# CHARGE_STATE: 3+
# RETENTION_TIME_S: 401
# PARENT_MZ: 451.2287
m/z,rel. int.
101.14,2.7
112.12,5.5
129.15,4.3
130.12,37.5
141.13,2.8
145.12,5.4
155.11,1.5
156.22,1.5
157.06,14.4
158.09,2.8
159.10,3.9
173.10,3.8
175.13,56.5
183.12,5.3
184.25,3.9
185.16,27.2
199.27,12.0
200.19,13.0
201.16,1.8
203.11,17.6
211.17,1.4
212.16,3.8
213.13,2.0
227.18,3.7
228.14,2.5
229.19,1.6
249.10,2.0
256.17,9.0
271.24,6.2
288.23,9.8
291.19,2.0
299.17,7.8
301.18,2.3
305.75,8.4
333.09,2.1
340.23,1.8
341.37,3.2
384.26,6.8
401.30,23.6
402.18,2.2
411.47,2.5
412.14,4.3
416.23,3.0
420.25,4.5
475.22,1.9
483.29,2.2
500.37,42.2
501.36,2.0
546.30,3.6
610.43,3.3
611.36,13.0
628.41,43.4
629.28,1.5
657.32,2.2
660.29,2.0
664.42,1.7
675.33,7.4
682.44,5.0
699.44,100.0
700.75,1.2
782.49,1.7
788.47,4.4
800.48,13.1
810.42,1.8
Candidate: ETSGHVLSAASHR (possible)
Peak assignments: 157.06 = y1-18 or y2^2+ | 175.13 = y1 | 200.19 = y3^2+ | 203.11 = a2 | 305.75 = y6-18^2+ | 611.36 = b6 | 628.41 = y6 | 629.28 = y6 M+1

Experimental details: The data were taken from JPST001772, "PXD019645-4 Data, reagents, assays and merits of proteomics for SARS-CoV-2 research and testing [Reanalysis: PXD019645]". Proteins were cut into peptides with trypsin. Instrument of acquisition: Orbitrap Fusion Lumos. Low-resolution MS/MS; allow 0.5 m/z on fragment masses.